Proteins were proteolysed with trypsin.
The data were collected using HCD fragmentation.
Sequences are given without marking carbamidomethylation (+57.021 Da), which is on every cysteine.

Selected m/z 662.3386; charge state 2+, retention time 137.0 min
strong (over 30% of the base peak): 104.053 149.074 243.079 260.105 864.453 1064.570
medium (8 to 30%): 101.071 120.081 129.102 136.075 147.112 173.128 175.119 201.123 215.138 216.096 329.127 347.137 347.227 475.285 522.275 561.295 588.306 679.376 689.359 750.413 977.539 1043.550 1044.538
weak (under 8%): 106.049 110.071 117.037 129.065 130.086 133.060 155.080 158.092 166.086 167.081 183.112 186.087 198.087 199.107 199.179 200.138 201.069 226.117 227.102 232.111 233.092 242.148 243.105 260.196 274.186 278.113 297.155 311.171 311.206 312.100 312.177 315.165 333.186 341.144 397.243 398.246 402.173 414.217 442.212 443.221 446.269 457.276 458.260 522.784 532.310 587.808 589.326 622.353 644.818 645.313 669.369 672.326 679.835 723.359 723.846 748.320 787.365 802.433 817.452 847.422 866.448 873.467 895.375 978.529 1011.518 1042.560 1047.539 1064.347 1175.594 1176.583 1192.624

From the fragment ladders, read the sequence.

The neutral mass is 1322.663 Da for the 2+ precursor at m/z 662.3386.

y ions in order from the C-terminus, measured from water plus a proton (19.018):
y1 147.112: +128.094 = K
y2 260.196: +113.084 = L/I
y3 347.227: +87.031 = S
y4 475.285: +128.058 = Q
y5 622.353: +147.068 = F
y6 679.376: +57.023 = G
y7 750.413: +71.037 = A
y8 864.453: +114.040 = N
y9 977.539: +113.086 = L/I
y10 1064.570: +87.031 = S
y11 1192.624: +128.054 = Q
Mass difference, last y ion to MH+: 131.05 = M

Stepping through the b ions from the N-terminus, beginning from a proton (1.007):
b2 260.105: +259.098 = a gap that could be C(+57.02) + V, or M + Q
b3 347.137: +87.032 = S

The match is MQSINAGFQSLK (calculated mass 1322.665 Da). Caveat: nothing in these steps tells L from I.

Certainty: 99%
Fragment assignments: [(104.053, "imm. M"), (260.105, "b2"), (1064.570, "y10"), (864.453, "y8"), (243.079, "b2-NH3"), (679.376, "y6"), (329.127, "b3-H2O"), (347.137, "b3"), (750.413, "y7"), (347.227, "y3"), (101.071, "imm. Q"), (147.112, "y1"), (977.539, "y9"), (173.128, "internal-SI-CO"), (201.123, "internal-SI"), (129.102, "y1-H2O"), (216.096, "internal-QS"), (120.081, "imm. F"), (475.285, "y4"), (588.306, "y11-NH3^2"), (315.165, "internal-SIN"), (587.808, "y11-H2O^2"), (1175.594, "y11-NH3"), (1047.539, "y10-NH3"), (198.087, "internal-QS-H2O"), (129.065, "internal-AG"), (130.086, "y1-NH3"), (442.212, "b4-H2O"), (158.092, "internal-NA-CO"), (260.196, "y2"), (847.422, "y8-NH3"), (622.353, "y5"), (457.276, "y4-H2O"), (232.111, "a2"), (183.112, "internal-SI-H2O"), (443.221, "internal-QSIN"), (297.155, "internal-SIN-H2O"), (186.087, "internal-NA"), (458.260, "y4-NH3"), (1192.624, "y11")]